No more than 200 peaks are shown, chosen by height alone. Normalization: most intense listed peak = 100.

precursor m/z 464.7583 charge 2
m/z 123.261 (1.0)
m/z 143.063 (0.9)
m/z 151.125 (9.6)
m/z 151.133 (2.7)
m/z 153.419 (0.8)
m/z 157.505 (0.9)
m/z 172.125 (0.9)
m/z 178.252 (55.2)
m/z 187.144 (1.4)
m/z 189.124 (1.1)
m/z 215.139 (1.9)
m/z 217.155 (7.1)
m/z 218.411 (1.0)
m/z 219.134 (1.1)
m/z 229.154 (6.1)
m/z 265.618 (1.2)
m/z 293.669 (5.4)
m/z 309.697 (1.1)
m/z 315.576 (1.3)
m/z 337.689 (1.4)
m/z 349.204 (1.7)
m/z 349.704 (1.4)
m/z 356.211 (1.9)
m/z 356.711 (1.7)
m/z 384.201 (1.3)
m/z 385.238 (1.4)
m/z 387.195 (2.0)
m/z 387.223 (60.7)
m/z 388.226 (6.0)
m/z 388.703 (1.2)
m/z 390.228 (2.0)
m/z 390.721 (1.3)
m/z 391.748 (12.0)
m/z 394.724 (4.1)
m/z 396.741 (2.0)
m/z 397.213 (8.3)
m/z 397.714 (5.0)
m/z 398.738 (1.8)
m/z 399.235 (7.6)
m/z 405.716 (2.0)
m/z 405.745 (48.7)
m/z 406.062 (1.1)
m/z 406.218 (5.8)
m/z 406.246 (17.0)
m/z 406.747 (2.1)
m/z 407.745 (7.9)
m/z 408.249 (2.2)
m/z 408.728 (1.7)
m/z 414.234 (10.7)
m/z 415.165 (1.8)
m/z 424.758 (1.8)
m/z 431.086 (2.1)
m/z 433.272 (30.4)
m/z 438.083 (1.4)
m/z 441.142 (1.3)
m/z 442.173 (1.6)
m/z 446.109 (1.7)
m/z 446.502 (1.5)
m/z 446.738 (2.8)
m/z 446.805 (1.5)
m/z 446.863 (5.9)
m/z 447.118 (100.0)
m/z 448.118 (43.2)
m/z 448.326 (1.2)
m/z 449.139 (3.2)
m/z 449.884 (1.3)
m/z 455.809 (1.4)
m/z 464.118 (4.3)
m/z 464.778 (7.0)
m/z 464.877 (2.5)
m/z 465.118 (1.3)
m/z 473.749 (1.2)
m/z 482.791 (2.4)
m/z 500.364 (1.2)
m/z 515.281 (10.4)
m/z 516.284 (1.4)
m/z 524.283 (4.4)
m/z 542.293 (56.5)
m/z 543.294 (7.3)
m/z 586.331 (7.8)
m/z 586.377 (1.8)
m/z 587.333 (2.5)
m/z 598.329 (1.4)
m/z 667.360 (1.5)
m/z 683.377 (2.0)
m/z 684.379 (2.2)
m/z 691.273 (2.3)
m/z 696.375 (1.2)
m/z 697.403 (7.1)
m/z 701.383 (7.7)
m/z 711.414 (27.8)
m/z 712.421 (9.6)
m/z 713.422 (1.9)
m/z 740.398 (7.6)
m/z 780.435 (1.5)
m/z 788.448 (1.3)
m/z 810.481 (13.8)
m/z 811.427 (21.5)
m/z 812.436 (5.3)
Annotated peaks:
m/z 187.144: a2
m/z 189.124: y2
m/z 215.139: b2
m/z 387.223: y4
m/z 388.226: y4 iso1
m/z 397.213: b4-NH3
m/z 414.234: b4
m/z 515.281: y5
m/z 516.284: y5 iso1
m/z 524.283: b5-H2O
m/z 542.293: b5
m/z 543.294: b5 iso1
m/z 696.375: y7-H2O
m/z 740.398: b7
m/z 811.427: b8
m/z 812.436: b8 iso1
Call: TLAQQPTAV 0.99
Mods: none | Elemental formula: C40H69N11O14 | Theoretical neutral mass: 927.5025 Da | Precursor error: -0.5 ppm | Explained intensity: 27% | Cleavages seen: 5 of 8 | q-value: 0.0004 | Taxon: Homo sapiens | Neutral mass: 927.502 Da

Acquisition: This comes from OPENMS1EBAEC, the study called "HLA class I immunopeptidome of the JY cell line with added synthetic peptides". Source organism: Homo sapiens. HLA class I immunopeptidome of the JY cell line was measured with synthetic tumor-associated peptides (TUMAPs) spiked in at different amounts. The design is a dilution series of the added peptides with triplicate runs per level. Sample conditions: strain: JY cell line. No protease digestion was performed before the peptides were measured. Fragmentation type: CID.